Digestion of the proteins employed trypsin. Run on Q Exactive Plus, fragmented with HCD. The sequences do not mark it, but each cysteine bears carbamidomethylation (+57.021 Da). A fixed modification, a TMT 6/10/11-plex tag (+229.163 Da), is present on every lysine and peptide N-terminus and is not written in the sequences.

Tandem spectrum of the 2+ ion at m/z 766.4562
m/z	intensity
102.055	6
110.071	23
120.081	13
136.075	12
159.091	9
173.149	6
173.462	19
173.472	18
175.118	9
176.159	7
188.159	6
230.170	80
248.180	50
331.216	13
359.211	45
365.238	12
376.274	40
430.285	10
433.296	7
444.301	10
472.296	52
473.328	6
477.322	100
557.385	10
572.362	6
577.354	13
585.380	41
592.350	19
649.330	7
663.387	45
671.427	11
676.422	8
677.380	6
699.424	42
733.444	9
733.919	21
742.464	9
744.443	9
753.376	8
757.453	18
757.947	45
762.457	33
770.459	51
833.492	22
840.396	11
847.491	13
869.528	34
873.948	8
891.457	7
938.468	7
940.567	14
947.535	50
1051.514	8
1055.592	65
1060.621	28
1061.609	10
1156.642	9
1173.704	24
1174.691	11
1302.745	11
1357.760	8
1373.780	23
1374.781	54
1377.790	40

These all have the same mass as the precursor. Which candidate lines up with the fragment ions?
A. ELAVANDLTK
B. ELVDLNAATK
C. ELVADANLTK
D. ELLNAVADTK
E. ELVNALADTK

D, that is, ELLNAVADTK. Count the b and y ions that match: 8 for A, 9 for B, 8 for C, 18 for D and 12 for E.

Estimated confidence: near certain
Fragment assignments: 477.322 y2, 230.170 whole tag, 1055.592 b8, 472.296 b2, 770.459 b5, 947.535 y7, 757.947 precursor-17^2, 359.211 b1, 663.387 y4, 699.424 b4, 585.380 b3, 376.274 y1, 869.528 b6, 762.457 y5, 1060.621 y8, 1173.704 y9, 833.492 y6, 592.350 y3, 757.453 precursor-18^2, 940.567 b7, 331.216 a1, 671.427 a4, 444.301 a2, 557.385 a3, 742.464 a5, 1156.642 b9, 744.443 y5-18, 102.055 imm. E